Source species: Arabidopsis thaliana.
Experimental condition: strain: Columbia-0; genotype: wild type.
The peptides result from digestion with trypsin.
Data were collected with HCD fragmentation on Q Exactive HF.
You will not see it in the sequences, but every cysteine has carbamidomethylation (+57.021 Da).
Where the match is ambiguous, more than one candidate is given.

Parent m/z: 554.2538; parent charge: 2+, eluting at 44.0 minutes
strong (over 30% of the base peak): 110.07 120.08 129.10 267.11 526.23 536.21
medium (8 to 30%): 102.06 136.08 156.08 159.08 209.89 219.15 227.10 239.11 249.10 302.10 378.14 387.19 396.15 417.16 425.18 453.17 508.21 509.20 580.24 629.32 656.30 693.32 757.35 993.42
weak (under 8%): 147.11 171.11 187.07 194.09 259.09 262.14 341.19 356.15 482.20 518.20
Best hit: ADDLIEM[Oxidation]ER, probability 90%
Modified residues: oxidation on M7
Intensity explained: 15%
Cleavages seen: 4 of 8
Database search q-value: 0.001
Source protein: Pentatricopeptide repeat-containing protein At3g06430, chloroplastic (EMB2750, Q9SQU6)
Taxon: Arabidopsis thaliana
Neutral mass: 1106.493 Da
Stretches of unproven order: A1-D2, E6-R9
Labelled peaks: 102.06 [immonium E]; 159.08 [a2]; 187.07 [b2]; 302.10 [b3]; 580.24 [y4]; 629.32 [y5-CH4SO]; 693.32 [y5]